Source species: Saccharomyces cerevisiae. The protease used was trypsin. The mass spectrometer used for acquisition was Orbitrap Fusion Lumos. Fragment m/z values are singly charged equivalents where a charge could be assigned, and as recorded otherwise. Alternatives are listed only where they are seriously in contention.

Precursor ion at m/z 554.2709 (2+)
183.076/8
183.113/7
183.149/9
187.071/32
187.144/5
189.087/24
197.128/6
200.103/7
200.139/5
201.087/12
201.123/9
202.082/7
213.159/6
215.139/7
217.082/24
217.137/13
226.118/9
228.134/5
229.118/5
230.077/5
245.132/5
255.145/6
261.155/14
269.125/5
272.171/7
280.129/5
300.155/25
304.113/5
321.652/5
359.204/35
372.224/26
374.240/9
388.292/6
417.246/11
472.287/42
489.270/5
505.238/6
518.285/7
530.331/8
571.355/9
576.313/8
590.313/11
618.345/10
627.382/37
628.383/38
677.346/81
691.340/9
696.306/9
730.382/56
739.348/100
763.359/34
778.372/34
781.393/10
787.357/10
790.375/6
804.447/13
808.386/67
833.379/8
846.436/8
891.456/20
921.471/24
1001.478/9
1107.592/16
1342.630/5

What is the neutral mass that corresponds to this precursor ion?
Evaluating 2 × (m/z − 1.00728) gives 1106.527 Da.

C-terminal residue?
It is lysine (K).

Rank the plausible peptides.
1. GELMSTDINK (confidence 99%)

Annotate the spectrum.
187.07 (b2), 261.16 (y2), 300.16 (b3), 304.11 (internal STD), 374.24 (y3), 489.27 (y4), 590.31 (y5), 677.35 (y6), 790.38 (y7-H2O), 808.39 (y7), 921.47 (y8)

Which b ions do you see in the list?
b2 and b3.